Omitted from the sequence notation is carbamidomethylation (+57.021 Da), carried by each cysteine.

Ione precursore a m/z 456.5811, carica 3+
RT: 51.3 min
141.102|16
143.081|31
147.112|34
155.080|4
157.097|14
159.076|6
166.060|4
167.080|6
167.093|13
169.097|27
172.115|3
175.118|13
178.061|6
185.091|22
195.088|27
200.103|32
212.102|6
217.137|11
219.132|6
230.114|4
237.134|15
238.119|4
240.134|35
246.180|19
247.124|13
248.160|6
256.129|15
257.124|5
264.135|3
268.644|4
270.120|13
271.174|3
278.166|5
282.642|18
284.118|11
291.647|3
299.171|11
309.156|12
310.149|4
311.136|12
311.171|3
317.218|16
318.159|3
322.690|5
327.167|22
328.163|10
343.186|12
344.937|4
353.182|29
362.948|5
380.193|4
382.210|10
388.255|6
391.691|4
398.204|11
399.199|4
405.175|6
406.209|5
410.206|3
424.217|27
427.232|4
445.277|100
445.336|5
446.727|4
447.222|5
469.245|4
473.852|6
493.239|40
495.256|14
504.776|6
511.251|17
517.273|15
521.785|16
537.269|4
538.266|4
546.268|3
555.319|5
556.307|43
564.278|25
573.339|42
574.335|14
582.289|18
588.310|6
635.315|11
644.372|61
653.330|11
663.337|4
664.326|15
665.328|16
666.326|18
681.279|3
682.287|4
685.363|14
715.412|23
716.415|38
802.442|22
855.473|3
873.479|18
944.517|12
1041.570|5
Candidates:
- AAPSPAASAAQGAAVK - 0.99
Elemental formula: C58H98N18O20 | Monoisotopic mass: 1366.7205 Da | Mass error: +0.7 ppm | Bond coverage: 14 of 15 | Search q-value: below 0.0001 | Protein match: Uncharacterized protein (Bd2687, Q6MJT1) | Position in protein: 220-235 | Precursor neutral mass: 1366.721 Da | Residues the ladder does not order: none
Matched peaks:
141.102: internal-AP-CO
143.081: b2
147.112: y1
157.097: internal-PS-CO
159.076: internal-AS
167.080: internal-PS-H2O
169.097: internal-AP
185.091: internal-PS
200.103: internal-AQ
212.102: internal-AAS-H2O
230.114: internal-AAS
238.119: internal-APS-H2O
240.134: b3
246.180: y2
256.129: internal-APS
257.124: internal-AQG
299.171: a4
309.156: b4-H2O
317.218: y3
322.690: y7^2
327.167: b4
328.163: internal-AAQG
353.182: internal-APSP
388.255: y4
398.204: internal-PAASA
406.209: b5-H2O
424.217: b5
445.277: y5
495.256: b6
511.251: internal-PSPAAS
556.307: y6-NH3
573.339: y6
635.315: b8-H2O
644.372: y7
653.330: b8
715.412: y8
802.442: y9
855.473: y10-H2O
873.479: y10
944.517: y11
1041.570: y12

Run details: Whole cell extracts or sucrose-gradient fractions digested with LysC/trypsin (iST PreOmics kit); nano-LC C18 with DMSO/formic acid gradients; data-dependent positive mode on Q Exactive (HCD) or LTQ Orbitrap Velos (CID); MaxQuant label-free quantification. Recorded for this sample: organism: Bdellovibrio bacteriovorus; material: cells; extract: whole cell extract; method: Q Exactive, HCD, 120 min gradient. enzyme=trypsin. Fragmentation type: HCD.